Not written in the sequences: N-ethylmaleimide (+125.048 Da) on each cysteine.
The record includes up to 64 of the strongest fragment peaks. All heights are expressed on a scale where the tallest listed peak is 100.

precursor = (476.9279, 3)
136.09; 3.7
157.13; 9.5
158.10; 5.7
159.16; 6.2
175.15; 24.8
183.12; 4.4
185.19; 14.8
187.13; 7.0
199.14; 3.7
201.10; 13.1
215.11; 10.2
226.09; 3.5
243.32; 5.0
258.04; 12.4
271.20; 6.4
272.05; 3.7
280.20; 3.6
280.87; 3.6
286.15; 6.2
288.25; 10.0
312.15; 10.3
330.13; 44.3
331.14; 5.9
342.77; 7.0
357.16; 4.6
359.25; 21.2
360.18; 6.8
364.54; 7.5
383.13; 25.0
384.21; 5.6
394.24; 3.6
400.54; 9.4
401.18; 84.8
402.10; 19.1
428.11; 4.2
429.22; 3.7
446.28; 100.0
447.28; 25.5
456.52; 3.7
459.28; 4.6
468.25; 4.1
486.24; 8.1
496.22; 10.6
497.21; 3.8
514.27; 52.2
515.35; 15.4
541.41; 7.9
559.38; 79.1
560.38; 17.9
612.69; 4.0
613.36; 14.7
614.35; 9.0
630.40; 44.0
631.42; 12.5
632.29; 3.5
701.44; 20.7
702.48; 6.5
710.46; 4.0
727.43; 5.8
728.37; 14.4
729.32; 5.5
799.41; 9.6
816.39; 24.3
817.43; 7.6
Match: (+42.01)-TGEAIVDAALSALR
Confidence: good
Mods: acetylation on the N-terminus | Mass error: -0.1 ppm | Matched intensity: 80% | Bonds covered: 12 of 13 | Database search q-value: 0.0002 | Neutral mass: 1427.762 Da
Labelled peaks: y1-H2O at 157.13; y1 at 175.15; b2-H2O at 183.12; b2 at 201.10; y5++ at 280.20; y2 at 288.25; b3-H2O at 312.15; b3 at 330.13; y3 at 359.25; y3 isotope at 360.18; b4-H2O at 383.13; b4-H2O isotope at 384.21; b4 at 401.18; b4 isotope at 402.10; y4 at 446.28; y4 isotope at 447.28; a5 at 486.24; b5-H2O at 496.22; b5-H2O isotope at 497.21; b5 at 514.27; b5 isotope at 515.35; y5 at 559.38; y5 isotope at 560.38; b6 at 613.36; y6 at 630.40; y6 isotope at 631.42; y7 at 701.44; y7 isotope at 702.48; b7 at 728.37; b7 isotope at 729.32; b8 at 799.41; y8 at 816.39; y8 isotope at 817.43

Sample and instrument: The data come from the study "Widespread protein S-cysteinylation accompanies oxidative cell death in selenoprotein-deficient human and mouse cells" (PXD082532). Species listed for the study: Homo sapiens and Mus musculus. Conditions of this sample: extract: in-gel tryptic digest. Protease for the digest: trypsin. Spectra were recorded on Orbitrap Fusion Lumos using HCD fragmentation. Expect fragment mass errors of up to 0.5 m/z.